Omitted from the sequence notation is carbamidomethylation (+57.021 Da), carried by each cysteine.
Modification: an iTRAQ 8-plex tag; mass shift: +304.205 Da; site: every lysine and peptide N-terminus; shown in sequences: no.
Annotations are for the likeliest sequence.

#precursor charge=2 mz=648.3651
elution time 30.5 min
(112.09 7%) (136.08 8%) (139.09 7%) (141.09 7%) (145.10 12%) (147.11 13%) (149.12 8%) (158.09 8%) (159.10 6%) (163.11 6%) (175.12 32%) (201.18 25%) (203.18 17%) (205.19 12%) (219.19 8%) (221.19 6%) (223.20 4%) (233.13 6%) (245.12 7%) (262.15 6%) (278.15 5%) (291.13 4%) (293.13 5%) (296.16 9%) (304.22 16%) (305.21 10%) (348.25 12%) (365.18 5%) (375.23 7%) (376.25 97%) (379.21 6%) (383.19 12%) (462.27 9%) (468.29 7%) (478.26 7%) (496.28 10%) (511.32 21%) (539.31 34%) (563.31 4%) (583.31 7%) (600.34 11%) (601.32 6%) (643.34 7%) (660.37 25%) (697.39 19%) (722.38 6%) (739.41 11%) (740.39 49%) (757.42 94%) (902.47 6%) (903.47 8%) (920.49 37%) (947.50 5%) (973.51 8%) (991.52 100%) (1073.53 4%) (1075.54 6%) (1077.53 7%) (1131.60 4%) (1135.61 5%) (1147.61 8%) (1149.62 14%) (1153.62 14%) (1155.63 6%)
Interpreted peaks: 112.09 is immonium R-NH3, 136.08 is immonium Y, 158.09 is y1-NH3, 175.12 is y1, 245.12 is y2-NH3, 262.15 is y2, 278.15 is int PPT-H2O, 296.16 is int PPT, 348.25 is a1, 375.23 is y3, 376.25 is b1, 379.21 is y7++, 383.19 is int PPTS, 462.27 is y4, 496.28 is int PPTSL, 511.32 is a2, 539.31 is b2, 563.31 is y5, 583.31 is int PPTSLS, 643.34 is y6-NH3, 660.37 is y6, 739.41 is y7-H2O, 740.39 is y7-NH3, 757.42 is y7, 902.47 is y8-H2O, 920.49 is y8
Putative IDs:
#1 AYPPTSLSR [99%]
Mods: only the fixed ones | Formula: C51[13C]7H94N15[15N]O17 | Matched intensity: 56% | Bonds covered: 8 of 8 | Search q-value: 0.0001 | Neutral mass: 1294.716 Da | Residues whose order the peaks leave open: none

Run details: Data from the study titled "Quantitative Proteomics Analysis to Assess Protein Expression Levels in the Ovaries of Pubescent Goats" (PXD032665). Source organism: Capra hircus. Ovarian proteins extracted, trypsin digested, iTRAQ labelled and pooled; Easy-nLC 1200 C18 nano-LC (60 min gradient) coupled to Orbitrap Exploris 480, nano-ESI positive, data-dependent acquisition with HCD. The peptides result from digestion with trypsin.